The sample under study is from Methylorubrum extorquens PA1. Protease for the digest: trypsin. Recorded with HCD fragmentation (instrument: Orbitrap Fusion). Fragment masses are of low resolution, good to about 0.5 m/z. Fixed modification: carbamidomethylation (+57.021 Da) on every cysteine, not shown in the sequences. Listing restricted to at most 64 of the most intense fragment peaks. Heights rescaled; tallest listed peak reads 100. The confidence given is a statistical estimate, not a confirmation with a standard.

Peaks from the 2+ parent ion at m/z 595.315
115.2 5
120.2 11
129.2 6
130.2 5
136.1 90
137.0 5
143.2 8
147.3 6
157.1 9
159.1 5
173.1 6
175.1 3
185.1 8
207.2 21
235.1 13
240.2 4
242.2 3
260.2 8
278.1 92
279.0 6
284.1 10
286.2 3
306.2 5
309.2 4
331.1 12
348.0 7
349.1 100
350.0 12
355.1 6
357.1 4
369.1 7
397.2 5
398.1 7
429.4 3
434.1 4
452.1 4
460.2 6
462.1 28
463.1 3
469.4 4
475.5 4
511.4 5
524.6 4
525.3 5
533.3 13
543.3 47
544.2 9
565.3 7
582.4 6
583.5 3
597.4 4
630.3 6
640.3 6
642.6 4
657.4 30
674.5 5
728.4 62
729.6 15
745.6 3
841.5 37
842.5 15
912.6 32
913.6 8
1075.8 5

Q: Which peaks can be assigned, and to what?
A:
147.3	y1 +K
543.3	y5
657.4	y6 +N
728.4	y7 +A
841.5	y8 +L
912.6	y9 +A
278.1	b2 +[Carbamyl]-AY
349.1	b3 +A
462.1	b4 +L
533.3	b5 +A
242.2	y2-H2O
525.3	y5-H2O
640.3	y6-NH3
630.3	b6-NH3
434.1	a4
260.2	y2 or b2-H2O
331.1	y3 or b3-H2O
136.1	imm(Y)
350.0	b3 M+1
463.1	b4 M+1
544.2	y5 M+1
729.6	y7 M+1
842.5	y8 M+1
913.6	y9 M+1

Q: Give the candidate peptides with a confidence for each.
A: {"[Carbamyl]-AYALANPDALK": "very likely"}

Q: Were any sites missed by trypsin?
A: None present.